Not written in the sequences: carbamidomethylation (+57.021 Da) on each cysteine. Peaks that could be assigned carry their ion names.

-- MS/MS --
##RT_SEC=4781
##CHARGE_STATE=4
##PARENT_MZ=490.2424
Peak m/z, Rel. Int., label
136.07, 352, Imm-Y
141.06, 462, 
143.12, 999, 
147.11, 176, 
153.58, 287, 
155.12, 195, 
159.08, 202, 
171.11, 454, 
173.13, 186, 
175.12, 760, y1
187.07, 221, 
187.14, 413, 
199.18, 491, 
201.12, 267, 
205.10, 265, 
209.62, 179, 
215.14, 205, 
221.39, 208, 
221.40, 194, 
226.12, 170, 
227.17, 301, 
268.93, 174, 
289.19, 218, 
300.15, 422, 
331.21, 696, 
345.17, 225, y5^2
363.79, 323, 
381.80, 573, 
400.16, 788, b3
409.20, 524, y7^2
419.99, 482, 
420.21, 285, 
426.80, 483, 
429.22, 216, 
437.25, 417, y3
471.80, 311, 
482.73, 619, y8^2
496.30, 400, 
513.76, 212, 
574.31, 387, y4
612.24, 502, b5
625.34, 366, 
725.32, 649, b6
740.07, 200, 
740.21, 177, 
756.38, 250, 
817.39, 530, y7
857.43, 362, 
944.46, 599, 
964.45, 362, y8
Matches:
  DFHPDLVAVFGADHVYR, probability 0.99
Mods: none; Precursor error: -4.0 ppm; Intensity explained: 33%; Backbone bonds with an ion: 9 of 16; Organism: Nitrospira moscoviensis; Measured neutral mass: 1956.940 Da; Residues whose order the peaks leave open: D1-H3, P4-D5, V7-V9, G11-A12, V15-Y16
Further peaks fit a co-eluting peptide: ADLLLSTMEALHR [z=3] - 187.07 [b2], 300.15 [b3], 496.30 [y4], 625.34 [y5], 756.38 [y6], 857.43 [y7], 944.46 [y8]

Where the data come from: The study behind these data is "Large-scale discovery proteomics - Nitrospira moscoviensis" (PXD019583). In terms of species, the sample is from Nitrospira moscoviensis. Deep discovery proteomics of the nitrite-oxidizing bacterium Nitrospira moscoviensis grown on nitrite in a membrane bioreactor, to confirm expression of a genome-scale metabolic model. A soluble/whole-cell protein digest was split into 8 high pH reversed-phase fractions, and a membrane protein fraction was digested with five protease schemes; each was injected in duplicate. Enzyme used for proteolysis: trypsin. Instrument for these spectra: Q Exactive.